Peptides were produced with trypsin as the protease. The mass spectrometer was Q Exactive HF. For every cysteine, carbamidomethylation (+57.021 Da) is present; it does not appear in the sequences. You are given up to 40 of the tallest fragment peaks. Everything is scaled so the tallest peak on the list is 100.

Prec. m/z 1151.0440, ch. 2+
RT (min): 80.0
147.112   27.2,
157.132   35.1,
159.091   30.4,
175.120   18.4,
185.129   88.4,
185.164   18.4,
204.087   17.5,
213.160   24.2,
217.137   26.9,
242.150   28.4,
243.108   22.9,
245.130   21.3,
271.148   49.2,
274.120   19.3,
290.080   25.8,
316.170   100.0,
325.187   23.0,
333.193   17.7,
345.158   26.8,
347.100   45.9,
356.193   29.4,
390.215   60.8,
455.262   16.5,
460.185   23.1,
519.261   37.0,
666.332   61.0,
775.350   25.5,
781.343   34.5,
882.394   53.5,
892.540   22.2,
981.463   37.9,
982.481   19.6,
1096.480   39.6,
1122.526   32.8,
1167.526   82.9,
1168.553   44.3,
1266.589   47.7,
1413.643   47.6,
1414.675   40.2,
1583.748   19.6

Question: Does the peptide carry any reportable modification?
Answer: The answer is no.

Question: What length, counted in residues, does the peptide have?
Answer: Its length is 20 residues.

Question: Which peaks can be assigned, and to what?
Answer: [(147.11, "y1"), (157.13, "a2"), (159.09, "imm W"), (185.13, "b2"), (217.14, "internal LM-CO"), (245.13, "internal LM"), (274.12, "internal LC"), (290.08, "internal CE"), (316.17, "b3"), (333.19, "y2"), (347.10, "internal CEG"), (390.22, "y3"), (460.19, "internal LCEG"), (519.26, "y4"), (666.33, "y5"), (775.35, "b7"), (781.34, "y6"), (882.39, "y7"), (981.46, "y8"), (1096.48, "y9"), (1167.53, "y10"), (1266.59, "y11"), (1413.64, "y12"), (1583.75, "y14")]

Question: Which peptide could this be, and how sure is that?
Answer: ALMLCEGLFVADVTDFEGWK
Conf.: 0.90

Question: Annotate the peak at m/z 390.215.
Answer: It is y3 at m/z 390.215: the last 3 residues (GWK), charge 1+.